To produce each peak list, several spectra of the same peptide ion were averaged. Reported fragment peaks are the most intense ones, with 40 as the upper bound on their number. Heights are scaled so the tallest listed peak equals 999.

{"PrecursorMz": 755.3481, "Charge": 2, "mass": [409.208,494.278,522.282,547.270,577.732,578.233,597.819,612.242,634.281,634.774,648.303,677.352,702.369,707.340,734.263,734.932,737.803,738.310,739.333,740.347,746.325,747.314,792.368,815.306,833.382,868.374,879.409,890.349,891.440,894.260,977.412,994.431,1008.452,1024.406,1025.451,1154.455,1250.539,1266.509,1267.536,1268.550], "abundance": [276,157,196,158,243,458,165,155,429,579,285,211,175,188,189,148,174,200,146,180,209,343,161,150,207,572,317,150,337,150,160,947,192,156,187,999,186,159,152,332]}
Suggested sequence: ELLC[Carbamidomethyl]DSDGYNVPK (confidence 99%)
PTMs: carbamidomethylation on C4
Elemental formula: C64H100N16O24S
Calculated monoisotopic mass: 1508.6817 Da
Fragment matches: 677.352 [y6], 792.368 [y7], 879.409 [y8], 994.431 [y9], 1154.455 [y10], 577.732 [y10++], 1267.536 [y11], 634.281 [y11++], 890.349 [b8], 1266.509 [b11], 977.412 [y9-NH3], 1250.539 [y11-NH3], 815.306 [b7-H2O], 746.325 [p-H2O++], 634.774 [y11++ M+1]

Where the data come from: This one is from Zea mays. The data were collected using CID fragmentation.